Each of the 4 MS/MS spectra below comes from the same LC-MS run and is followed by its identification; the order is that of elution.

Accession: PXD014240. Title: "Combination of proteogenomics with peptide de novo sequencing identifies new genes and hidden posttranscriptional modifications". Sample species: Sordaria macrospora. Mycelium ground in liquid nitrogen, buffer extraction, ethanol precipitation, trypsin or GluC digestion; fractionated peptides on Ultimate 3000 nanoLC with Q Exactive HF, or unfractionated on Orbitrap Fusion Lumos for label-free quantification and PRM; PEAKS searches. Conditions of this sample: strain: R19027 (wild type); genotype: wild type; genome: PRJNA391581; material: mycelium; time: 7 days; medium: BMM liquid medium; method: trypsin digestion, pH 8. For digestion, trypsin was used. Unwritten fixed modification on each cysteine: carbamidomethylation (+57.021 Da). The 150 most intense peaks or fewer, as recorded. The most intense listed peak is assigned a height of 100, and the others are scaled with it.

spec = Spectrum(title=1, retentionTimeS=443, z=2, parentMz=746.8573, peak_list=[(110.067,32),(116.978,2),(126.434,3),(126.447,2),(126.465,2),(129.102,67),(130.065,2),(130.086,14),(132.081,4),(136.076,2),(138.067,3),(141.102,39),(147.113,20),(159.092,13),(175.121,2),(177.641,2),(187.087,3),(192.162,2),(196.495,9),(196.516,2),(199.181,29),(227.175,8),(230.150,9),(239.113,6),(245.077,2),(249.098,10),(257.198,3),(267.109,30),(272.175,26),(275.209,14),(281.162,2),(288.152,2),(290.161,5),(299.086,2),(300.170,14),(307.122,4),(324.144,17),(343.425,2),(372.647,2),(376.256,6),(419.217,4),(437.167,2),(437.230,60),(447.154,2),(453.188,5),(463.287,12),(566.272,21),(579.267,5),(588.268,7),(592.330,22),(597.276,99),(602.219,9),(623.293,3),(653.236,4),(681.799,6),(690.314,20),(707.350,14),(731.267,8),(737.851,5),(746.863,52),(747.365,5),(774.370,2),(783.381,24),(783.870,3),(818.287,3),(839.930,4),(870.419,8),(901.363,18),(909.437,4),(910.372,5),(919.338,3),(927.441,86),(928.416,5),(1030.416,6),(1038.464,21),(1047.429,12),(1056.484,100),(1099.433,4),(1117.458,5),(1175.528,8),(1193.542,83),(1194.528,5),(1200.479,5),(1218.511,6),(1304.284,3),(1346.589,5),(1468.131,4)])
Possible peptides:
1) IWHEGYDESTKK (almost certain)
Calculated mass: 1491.6994 Da
Share of listed intensity explained: 71%
Backbone bonds with an ion: 11 of 11
Ion assignments:
y9: 1056.484
y10^2+: 597.276
y8: 927.441
y10: 1193.542
y1-H2O: 129.102
b3: 437.230
int HE: 267.109
a2: 272.175
y5: 592.330
b4: 566.272
y9-H2O: 1038.464
y11^2+: 690.314
y1: 147.113
int WH: 324.144
y1-NH3: 130.086
y2: 275.209
b2: 300.170
y6: 707.350
immonium W: 159.092
y4: 463.287
int HE-H2O: 249.098
int TK: 230.150
y7: 870.419
y10-H2O: 1175.528
y10-H2O^2+: 588.268
int HE-CO: 239.113
b10: 1218.511
y3: 376.256
y11-NH3^2+: 681.799
b8: 1030.416
int WHE: 453.188
b11: 1346.589
precursor-H2O^2+: 737.851
b9: 1117.458
b3-H2O: 419.217
y8-H2O: 909.437
y2-H2O: 257.198
b5: 623.293
int DE: 245.077
immonium Y: 136.076

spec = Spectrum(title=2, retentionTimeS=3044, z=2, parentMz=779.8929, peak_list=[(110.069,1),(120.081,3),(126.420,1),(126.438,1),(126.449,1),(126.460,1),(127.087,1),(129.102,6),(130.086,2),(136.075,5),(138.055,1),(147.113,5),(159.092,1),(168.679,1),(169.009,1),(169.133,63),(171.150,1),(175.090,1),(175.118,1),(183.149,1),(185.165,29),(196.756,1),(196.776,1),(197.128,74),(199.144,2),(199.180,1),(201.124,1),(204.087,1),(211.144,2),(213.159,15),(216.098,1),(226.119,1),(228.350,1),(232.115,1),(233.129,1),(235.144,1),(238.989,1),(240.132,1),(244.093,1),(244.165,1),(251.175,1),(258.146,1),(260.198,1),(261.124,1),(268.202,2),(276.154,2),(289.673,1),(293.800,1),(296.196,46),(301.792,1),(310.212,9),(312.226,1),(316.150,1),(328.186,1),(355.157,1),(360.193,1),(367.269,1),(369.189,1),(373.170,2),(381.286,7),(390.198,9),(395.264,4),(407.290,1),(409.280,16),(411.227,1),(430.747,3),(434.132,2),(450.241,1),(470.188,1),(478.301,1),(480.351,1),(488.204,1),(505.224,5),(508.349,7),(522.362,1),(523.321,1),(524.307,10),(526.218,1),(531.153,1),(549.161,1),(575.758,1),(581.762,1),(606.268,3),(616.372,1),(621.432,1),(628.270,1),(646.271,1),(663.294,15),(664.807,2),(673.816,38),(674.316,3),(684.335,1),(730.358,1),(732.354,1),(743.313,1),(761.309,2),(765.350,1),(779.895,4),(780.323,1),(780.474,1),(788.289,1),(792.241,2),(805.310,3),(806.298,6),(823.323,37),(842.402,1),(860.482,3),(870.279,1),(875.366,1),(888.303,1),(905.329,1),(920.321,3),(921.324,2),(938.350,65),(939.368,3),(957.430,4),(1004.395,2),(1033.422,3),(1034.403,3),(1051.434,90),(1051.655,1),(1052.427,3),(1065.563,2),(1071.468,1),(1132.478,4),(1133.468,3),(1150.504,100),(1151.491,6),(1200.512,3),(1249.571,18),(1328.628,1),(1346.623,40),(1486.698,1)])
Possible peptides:
1) VLPVVLDCGTDNEK (almost certain)
Calculated mass: 1557.7709 Da
Share of listed intensity explained: 88%
Backbone bonds with an ion: 13 of 13
Ion assignments:
y10: 1150.504
y9: 1051.434
int PV: 197.128
y8: 938.350
int PV-CO: 169.133
int PVV: 296.196
y12: 1346.623
y12^2+: 673.816
y7: 823.323
a2: 185.165
y11: 1249.571
b4: 409.280
b2: 213.159
y6: 663.294
int PVVLD: 524.307
y3: 390.198
b3: 310.212
a4: 381.286
b5: 508.349
y7-NH3: 806.298
y1-H2O: 129.102
y1: 147.113
y4: 505.224
precursor^2+: 779.895
y10-NH3: 1133.468
y5: 606.268
y9-H2O: 1033.422
y7-H2O: 805.310
y9-NH3: 1034.403
y12^2+ isotope: 674.316
y2: 276.154
y1-NH3: 130.086
int LP: 211.144
y12-H2O^2+: 664.807
int VV: 199.144
y3-NH3: 373.170
int DCGT: 434.132
y2-H2O: 258.146
y10^2+: 575.758
int PVVLDC: 684.335
a5: 480.351
y6-NH3: 646.271
y13^2+: 730.358
y9^2+: 526.218
int VVL: 312.226
b6: 621.432
int VLD: 328.186
int VV-CO: 171.150
int NE: 244.093
int NE-CO: 216.098
int LP-CO: 183.149

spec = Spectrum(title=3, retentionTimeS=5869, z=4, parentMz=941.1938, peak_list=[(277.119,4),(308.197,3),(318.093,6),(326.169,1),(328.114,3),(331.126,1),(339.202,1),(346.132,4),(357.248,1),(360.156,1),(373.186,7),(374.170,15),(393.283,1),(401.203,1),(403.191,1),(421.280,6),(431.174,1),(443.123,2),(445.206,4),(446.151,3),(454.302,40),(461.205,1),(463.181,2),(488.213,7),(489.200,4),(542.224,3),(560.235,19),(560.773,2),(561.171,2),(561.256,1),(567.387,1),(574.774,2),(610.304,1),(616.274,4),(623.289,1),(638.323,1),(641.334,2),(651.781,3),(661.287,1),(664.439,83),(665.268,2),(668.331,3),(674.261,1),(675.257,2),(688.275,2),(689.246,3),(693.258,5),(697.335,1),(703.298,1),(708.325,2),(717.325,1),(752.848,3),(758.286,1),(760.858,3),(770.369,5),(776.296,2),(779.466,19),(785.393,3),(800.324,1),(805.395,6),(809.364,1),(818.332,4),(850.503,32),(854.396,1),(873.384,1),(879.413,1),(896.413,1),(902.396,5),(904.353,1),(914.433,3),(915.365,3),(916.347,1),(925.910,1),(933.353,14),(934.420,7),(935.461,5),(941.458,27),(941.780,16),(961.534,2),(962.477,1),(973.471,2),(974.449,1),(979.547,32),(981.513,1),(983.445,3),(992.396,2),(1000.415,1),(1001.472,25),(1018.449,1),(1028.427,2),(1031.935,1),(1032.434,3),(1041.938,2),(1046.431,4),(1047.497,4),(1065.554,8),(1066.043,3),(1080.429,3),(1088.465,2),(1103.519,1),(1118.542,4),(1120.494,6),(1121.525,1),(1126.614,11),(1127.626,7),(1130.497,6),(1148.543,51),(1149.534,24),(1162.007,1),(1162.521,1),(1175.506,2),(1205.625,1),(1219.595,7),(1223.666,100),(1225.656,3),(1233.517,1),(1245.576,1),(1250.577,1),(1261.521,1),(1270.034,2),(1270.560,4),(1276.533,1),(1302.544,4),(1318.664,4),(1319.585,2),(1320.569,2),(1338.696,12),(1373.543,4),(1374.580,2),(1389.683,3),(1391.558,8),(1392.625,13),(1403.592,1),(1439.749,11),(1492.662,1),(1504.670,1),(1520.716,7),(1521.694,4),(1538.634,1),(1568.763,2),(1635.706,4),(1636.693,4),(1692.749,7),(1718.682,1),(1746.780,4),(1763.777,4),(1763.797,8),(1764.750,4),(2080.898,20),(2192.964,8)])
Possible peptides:
1) FSEGSGLSHVFPFQDGASDDIETDPFEADPLPLPK (almost certain)
Calculated mass: 3760.7421 Da
Share of listed intensity explained: 64%
Backbone bonds with an ion: 22 of 34
Ion assignments:
y11: 1223.666
y6: 664.439
b11: 1148.543
y4: 454.302
y8: 850.503
y9: 979.547
b10: 1001.472
b20: 2080.898
y7: 779.466
int PFEAD: 560.235
int PFE: 374.170
y12: 1338.696
y10: 1126.614
y13: 1439.749
b17: 1763.797
int PFQD: 488.213
y10 isotope: 1127.626
b16: 1692.749
int PFQ: 373.186
b14: 1520.716
int PLPL: 421.280
int SDD: 318.093
b9: 902.396
int PFEA: 445.206
b17-NH3: 1746.780
int PFQDGA: 616.274
int DPFE: 489.200
int FE: 277.119
b20-NH3^2+: 1032.434
int PLP: 308.197
b14^2+: 760.858
b19^2+: 983.445
a10: 973.471
y14: 1568.763
b24^2+: 1270.034
b21-H2O^2+: 1088.465
b11^2+: 574.774
y9-H2O: 961.534
int FEAD: 463.181
int DPL: 326.169
b15-H2O^2+: 809.364
int DPF: 360.156
b12: 1245.576
y5: 567.387
b24-NH3^2+: 1261.521
b17-H2O^2+: 873.384
int SDDI: 431.174
y3: 357.248
b18^2+: 925.910
b12^2+: 623.289
int EGSG: 331.126
b20-H2O^2+: 1031.935
y23-NH3^2+: 1250.577
y21^2+: 1121.525
b22^2+: 1162.007
int TDPF: 461.205

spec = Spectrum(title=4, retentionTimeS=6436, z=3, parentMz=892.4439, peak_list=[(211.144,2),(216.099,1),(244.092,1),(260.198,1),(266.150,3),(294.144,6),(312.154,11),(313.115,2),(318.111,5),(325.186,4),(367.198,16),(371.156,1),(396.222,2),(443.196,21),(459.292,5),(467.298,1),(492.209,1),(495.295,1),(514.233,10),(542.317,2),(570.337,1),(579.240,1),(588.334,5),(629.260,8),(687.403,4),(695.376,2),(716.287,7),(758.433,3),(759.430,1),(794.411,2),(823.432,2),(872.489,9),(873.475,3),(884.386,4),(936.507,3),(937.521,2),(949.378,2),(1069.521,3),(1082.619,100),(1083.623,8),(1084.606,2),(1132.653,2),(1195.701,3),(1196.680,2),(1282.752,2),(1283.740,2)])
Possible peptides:
1) [-17.0265]-QTVMADSSVFTDQSIPLNAVEAQLK (almost certain)
Calculated mass: 2674.3160 Da
Share of listed intensity explained: 79%
Backbone bonds with an ion: 13 of 24
Ion assignments:
y10: 1082.619
b4: 443.196
b3: 312.154
b5: 514.233
y8: 872.489
b6: 629.260
y10 isotope: 1083.623
b7: 716.287
b3-H2O: 294.144
y4: 459.292
y5: 588.334
int MAD: 318.111
b9-H2O: 884.386
int PLN: 325.186
y6: 687.403
y7: 758.433
y11: 1195.701
int IP: 211.144
int PLNA: 396.222
int PLNAV: 495.295
int FTDQ: 492.209
int DQ: 244.092
int QS: 216.099
y2: 260.198
y7 isotope: 759.430